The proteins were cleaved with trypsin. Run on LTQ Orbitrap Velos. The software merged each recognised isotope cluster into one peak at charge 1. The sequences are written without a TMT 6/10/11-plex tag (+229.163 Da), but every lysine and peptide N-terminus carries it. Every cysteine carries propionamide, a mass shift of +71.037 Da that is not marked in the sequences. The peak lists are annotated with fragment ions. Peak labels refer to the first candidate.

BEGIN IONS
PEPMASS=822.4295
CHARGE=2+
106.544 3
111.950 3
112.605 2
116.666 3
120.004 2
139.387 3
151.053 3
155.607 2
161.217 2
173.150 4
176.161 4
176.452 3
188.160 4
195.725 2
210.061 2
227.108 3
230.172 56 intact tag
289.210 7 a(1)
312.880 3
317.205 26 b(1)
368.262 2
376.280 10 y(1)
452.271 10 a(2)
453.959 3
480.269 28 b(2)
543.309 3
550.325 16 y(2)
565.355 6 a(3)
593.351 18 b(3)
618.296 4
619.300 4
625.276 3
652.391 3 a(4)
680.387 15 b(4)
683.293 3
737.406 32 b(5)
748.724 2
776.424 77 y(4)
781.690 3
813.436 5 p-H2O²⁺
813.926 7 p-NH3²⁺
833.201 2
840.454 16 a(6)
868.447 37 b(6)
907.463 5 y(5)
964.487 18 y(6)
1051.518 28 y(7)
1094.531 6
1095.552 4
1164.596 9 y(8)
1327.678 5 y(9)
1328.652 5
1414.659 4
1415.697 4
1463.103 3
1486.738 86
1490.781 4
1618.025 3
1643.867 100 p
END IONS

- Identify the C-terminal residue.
  That is lysine (K).

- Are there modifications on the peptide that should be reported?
  No, none to report.

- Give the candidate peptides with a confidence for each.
  SYLSGMPECK (very high, 99%)

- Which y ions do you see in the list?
  y1, y2, y4, y5, y6, y7, y8 and y9.